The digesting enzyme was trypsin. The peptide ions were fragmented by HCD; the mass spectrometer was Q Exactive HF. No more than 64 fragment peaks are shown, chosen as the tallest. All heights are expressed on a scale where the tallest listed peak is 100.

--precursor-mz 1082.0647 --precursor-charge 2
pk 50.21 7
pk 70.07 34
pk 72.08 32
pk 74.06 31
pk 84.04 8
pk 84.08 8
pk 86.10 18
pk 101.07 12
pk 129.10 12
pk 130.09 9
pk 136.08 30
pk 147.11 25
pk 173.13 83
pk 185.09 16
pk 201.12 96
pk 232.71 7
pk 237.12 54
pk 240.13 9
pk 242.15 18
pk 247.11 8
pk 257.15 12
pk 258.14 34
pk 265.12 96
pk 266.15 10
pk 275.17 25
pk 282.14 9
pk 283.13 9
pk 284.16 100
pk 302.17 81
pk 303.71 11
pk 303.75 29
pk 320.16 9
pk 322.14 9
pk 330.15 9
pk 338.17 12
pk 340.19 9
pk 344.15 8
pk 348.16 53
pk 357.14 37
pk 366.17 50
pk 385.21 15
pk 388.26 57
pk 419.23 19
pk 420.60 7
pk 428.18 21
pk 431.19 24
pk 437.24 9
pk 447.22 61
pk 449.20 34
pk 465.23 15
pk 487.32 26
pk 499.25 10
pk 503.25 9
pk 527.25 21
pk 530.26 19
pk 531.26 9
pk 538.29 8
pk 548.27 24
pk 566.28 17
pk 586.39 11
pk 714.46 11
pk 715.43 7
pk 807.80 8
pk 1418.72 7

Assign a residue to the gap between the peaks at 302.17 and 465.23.
Subtraction gives 163.06, which matches the residue mass of tyrosine (Y) (163.06).

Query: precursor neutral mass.
A neutral mass of 2162.115 Da follows from (m/z − 1.00728) × 2.

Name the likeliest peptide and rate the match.
TVTYTPSGDAVLQDEVVLQK
Conf.: almost certain

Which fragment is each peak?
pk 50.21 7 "unassigned"
pk 70.07 34 "imm P"
pk 72.08 32 "imm V"
pk 74.06 31 "a1"
pk 84.04 8 "imm E-H2O"
pk 84.08 8 "imm K-NH3"
pk 86.10 18 "imm L/I"
pk 101.07 12 "imm Q"
pk 129.10 12 "y1-H2O"
pk 130.09 9 "y1-NH3"
pk 136.08 30 "imm Y"
pk 147.11 25 "y1"
pk 173.13 83 "a2"
pk 185.09 16 "int. PS"
pk 201.12 96 "b2"
pk 232.71 7 "unassigned"
pk 237.12 54 "int. TY-CO"
pk 240.13 9 "unassigned"
pk 242.15 18 "int. LQ"
pk 247.11 8 "unassigned"
pk 257.15 12 "unassigned"
pk 258.14 34 "y2-NH3"
pk 265.12 96 "int. TY"
pk 266.15 10 "unassigned"
pk 275.17 25 "y2"
pk 282.14 9 "unassigned"
pk 283.13 9 "unassigned"
pk 284.16 100 "b3-H2O"
pk 302.17 81 "b3"
pk 303.71 11 "unassigned"
pk 303.75 29 "unassigned"
pk 320.16 9 "unassigned"
pk 322.14 9 "unassigned"
pk 330.15 9 "unassigned"
pk 338.17 12 "unassigned"
pk 340.19 9 "unassigned"
pk 344.15 8 "int. DEV"
pk 348.16 53 "int. TYT-H2O"
pk 357.14 37 "int. PSGD"
pk 366.17 50 "int. TYT"
pk 385.21 15 "unassigned"
pk 388.26 57 "y3"
pk 419.23 19 "unassigned"
pk 420.60 7 "unassigned"
pk 428.18 21 "int. PSGDA"
pk 431.19 24 "unassigned"
pk 437.24 9 "a4"
pk 447.22 61 "b4-H2O"
pk 449.20 34 "int. YTPS"
pk 465.23 15 "b4"
pk 487.32 26 "y4"
pk 499.25 10 "unassigned"
pk 503.25 9 "unassigned"
pk 527.25 21 "int. PSGDAV"
pk 530.26 19 "unassigned"
pk 531.26 9 "unassigned"
pk 538.29 8 "unassigned"
pk 548.27 24 "b5-H2O"
pk 566.28 17 "b5"
pk 586.39 11 "y5"
pk 714.46 11 "unassigned"
pk 715.43 7 "y6"
pk 807.80 8 "unassigned"
pk 1418.72 7 "unassigned"

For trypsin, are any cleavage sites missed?
None were missed.

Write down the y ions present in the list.
y1, y2, y3, y4, y5 and y6.

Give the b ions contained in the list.
b2, b3, b4 and b5.